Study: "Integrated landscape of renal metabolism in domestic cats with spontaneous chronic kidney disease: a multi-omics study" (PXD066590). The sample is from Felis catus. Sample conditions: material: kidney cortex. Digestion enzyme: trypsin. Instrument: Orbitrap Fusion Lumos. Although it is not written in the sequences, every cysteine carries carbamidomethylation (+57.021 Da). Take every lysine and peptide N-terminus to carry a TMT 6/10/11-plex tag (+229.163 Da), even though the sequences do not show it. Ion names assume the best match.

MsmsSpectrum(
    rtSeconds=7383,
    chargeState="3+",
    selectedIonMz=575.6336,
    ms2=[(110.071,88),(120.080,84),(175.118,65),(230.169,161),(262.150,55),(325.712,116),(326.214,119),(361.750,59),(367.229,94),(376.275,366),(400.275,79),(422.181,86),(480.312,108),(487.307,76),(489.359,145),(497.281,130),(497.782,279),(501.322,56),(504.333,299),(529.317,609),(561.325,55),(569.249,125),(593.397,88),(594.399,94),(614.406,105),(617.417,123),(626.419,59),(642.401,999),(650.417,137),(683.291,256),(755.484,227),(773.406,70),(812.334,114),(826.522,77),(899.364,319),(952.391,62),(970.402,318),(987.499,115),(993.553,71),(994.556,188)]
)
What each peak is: b4 = 642.40, b3 = 529.32, y7 = 899.36, y8 = 970.40, y5 = 683.29, b5 = 755.48, intact tag = 230.17, y4 = 569.25, y6 = 812.33, a4 = 614.41, y3 = 422.18, immonium F = 120.08, b2 = 400.28, b6 = 826.52, y1 = 175.12, y8-H2O = 952.39, a3 = 501.32, y2 = 262.15
Proposed peptide: GLELIASENFCSR
Confidence: high, 99%
PTMs: only the fixed ones; Calculated monoisotopic mass: 1723.8766 Da; Explained intensity: 57%; Cleavages seen: 11 of 12; From protein: Serine hydroxymethyltransferase (SHMT2, A0ABI7YGU1); Position in protein: 398-410; Organism: Felis catus
Apparently also in the isolation window: HLLGVEDLLQK/3 at m/z 575.02, with y1 = 376.28, b2 = 480.31, y2 = 504.33, b3 = 593.40, y3 = 617.42, b4 = 650.42, b7 = 993.55